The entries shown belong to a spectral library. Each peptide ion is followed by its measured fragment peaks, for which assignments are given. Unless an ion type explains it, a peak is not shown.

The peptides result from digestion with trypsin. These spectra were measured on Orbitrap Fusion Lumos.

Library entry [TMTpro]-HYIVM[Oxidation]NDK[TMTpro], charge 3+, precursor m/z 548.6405
136.076 372 immonium Y
221.641 141 b1 2+
247.111 44 internal-VM[Oxidation]
303.172 500 b2 2+
305.215 116 whole tag
359.713 203 b3 2+
409.248 67 b4 2+
414.276 85 a1
442.274 999 b1
451.321 423 y1
566.350 174 y2
577.342 105 a2
605.336 671 b2
680.391 252 y3
690.427 49 a3
718.422 230 b3
763.428 167 y4-CH4SO
817.492 43 b4
827.426 46 y4
862.495 112 y5-CH4SO
Match confidence: 0.99